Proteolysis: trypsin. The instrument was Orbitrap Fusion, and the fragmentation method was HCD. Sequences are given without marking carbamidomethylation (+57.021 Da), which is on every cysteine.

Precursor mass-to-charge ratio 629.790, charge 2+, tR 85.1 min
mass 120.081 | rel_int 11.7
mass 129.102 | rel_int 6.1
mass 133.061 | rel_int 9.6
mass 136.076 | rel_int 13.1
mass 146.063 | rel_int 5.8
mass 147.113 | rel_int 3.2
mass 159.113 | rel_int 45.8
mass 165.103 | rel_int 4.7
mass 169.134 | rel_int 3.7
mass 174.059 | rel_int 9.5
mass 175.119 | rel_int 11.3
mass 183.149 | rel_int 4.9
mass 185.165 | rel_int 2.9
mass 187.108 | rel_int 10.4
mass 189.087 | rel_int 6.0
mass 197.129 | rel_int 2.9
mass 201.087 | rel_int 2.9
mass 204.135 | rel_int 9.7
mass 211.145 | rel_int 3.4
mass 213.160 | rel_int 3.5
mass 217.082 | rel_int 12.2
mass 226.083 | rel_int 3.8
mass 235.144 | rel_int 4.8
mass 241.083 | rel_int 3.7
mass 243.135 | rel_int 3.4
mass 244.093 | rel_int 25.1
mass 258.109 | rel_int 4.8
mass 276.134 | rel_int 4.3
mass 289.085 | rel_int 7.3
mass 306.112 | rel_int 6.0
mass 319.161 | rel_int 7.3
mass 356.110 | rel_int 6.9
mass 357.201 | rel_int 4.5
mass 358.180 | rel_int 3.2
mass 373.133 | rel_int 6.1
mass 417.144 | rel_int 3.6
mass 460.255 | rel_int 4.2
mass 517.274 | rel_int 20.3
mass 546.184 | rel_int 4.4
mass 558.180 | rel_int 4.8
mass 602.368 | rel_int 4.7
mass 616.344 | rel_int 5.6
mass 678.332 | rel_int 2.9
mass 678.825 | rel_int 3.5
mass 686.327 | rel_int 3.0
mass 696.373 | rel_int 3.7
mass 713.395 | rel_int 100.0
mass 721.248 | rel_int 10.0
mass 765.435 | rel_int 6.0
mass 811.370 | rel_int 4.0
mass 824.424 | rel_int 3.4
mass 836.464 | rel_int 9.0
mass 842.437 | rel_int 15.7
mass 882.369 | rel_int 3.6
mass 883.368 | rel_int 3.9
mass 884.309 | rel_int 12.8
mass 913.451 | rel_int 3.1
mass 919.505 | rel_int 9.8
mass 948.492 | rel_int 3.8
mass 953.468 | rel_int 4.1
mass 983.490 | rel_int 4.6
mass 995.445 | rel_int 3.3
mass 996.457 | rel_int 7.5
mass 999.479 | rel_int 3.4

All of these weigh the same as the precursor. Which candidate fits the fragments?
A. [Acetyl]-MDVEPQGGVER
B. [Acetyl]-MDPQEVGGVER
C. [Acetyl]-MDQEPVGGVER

C. The matched b and y ions number 5 for A, 6 for B and 11 for C.

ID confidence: 0.99
Identified fragments: {"a(1)": 146.06, "b(1)": 174.06, "y(1)": 175.12, "b(2)": 289.09, "y(7)++": 357.20, "int. DQE": 373.13, "b(3)": 417.14, "y(4)": 460.26, "y(5)": 517.27, "b(4)": 546.18, "y(6)": 616.34, "y(7)-NH3": 696.37, "y(7)": 713.40, "y(8)-H2O": 824.42, "y(8)": 842.44, "y(9)-NH3": 953.47}